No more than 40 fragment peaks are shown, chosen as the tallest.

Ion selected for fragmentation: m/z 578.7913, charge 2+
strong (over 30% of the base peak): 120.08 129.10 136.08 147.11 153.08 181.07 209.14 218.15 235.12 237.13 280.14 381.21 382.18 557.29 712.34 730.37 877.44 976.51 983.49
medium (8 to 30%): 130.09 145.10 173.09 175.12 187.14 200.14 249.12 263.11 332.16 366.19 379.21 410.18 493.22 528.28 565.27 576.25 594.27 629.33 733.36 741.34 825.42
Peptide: [+43.0058]-HVFTTFYAK (very high, 99%)
Modifications: carbamylation on the N-terminus
Formula: C56H77N13O14
Calculated monoisotopic mass: 1155.5713 Da
Intensity explained: 56%
Bonds covered: 8 of 8
From protein: Transmembrane protein 70, mitochondrial (TMEM70, Q9BUB7)
Location: 207-215
Species: Homo sapiens
Observed mass: 1155.568 Da
Identified fragments:
| m/z | ion |
|---|---|
| 147.11 | y1+ |
| 218.15 | y2+ |
| 381.21 | y3+ |
| 528.28 | y4+ |
| 629.33 | y5+ |
| 730.37 | y6+ |
| 877.44 | y7+ |
| 976.51 | y8+ |
| 181.07 | b1+ |
| 280.14 | b2+ |
| 129.10 | y1-H2O+ |
| 130.09 | y1-NH3+ |
| 200.14 | y2-H2O+ |
| 153.08 | a1+ |
| 249.12 | internal-FT |
| 120.08 | F immonium |
| 136.08 | Y immonium |

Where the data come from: Material from Homo sapiens was analysed. The digesting enzyme was trypsin. Note that fragmentation was by HCD.